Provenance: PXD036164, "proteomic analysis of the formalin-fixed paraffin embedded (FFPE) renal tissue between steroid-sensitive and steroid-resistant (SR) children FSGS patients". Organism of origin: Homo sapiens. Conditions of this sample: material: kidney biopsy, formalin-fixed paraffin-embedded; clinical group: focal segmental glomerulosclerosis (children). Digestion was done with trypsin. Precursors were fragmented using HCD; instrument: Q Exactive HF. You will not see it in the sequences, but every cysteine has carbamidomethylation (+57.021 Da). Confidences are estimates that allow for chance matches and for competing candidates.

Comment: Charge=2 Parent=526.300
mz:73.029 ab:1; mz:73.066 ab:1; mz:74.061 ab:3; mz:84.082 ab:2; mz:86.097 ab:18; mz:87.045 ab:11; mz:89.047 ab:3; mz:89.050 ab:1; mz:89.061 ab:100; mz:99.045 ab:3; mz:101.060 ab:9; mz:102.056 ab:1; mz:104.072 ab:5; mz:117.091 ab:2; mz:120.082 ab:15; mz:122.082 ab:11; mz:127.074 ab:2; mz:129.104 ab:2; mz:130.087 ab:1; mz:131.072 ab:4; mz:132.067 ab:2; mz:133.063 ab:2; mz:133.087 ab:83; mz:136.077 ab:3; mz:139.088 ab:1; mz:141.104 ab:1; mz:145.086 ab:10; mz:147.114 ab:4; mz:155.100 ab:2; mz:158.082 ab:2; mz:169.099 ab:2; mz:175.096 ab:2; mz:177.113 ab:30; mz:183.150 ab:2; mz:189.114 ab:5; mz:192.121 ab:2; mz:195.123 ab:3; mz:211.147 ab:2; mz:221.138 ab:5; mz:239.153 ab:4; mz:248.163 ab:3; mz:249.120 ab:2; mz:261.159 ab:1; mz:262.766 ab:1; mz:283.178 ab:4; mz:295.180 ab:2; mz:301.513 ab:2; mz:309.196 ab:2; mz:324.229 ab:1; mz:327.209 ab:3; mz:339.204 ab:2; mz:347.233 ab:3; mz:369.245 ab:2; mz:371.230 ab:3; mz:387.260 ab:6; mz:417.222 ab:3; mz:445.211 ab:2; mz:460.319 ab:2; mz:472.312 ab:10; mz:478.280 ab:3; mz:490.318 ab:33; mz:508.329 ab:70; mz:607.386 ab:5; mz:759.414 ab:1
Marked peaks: [(86.097, "imm(L/I)"), (120.082, "imm(F)"), (607.386, "y5"), (147.114, "y1"), (347.233, "y3"), (248.163, "y2"), (74.061, "imm(T)"), (460.319, "y4"), (129.104, "y1-H2O"), (445.211, "b4"), (84.082, "imm(K-NH3)"), (130.087, "y1-NH3")]
Proposed sequence: [Gln->pyro-Glu]-QSFVFIVTK - 90%
Modified residues: cyclisation to pyroglutamate on the N-terminus; Backbone bonds with an ion: 5 of 8; Species: Homo sapiens; Neutral mass: 1050.585 Da